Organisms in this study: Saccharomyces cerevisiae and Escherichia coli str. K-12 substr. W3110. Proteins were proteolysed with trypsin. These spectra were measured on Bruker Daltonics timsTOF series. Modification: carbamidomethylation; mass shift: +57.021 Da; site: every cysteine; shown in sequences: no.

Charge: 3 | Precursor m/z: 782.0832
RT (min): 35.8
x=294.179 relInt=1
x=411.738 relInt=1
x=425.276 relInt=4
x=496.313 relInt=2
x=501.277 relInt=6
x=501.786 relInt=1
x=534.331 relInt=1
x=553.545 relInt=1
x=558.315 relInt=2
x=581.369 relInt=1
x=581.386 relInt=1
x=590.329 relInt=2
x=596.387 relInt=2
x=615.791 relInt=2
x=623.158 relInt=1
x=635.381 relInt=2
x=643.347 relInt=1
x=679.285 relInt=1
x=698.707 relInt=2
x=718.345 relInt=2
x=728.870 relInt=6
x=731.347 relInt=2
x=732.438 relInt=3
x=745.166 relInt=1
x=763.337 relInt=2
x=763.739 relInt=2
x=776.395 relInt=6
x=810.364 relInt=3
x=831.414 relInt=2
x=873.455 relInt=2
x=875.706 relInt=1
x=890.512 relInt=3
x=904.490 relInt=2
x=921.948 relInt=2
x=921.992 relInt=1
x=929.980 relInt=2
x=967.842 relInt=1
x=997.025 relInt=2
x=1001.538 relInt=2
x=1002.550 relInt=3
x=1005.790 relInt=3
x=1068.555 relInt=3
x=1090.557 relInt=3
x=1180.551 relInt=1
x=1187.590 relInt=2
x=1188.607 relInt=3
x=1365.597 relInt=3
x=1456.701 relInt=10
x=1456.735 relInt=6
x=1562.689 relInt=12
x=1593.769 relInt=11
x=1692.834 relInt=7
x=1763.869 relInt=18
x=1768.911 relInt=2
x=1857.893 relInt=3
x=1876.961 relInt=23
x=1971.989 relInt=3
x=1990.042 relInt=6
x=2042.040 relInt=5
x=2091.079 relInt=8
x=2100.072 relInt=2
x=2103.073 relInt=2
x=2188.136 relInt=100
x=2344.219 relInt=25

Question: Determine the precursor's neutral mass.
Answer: 2343.228 Da, from (m/z − 1.00728) × 3.

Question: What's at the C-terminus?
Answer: Lysine, symbol K.

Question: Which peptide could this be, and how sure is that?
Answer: GVPTLIAVHPENDPKGEGMAIAK (prob. 0.99)

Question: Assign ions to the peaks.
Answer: 425.276 (int PTLI) | 496.313 (int PTLIA) | 501.277 (y10^2) | 581.369 (b6) | 590.329 (y6) | 728.870 (y14^2) | 776.395 (y8) | 904.490 (y9) | 929.980 (y18-H2O^2) | 1001.538 (y10) | 1090.557 (b22-H2O^2) | 1456.701 (y14) | 1593.769 (y15) | 1692.834 (y16) | 1763.869 (y17) | 1876.961 (y18) | 1990.042 (y19) | 2091.079 (y20) | 2188.136 (y21) | 2344.219 (precursor)

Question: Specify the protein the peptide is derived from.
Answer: Ketol-acid reductoisomerase (NADP(+)) (ilvC, P58256, Escherichia coli), residues 170 to 192.

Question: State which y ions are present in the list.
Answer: y6, y8, y9, y10, y14, y15, y16, y17, y18, y19, y20 and y21.

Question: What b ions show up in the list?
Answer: b6.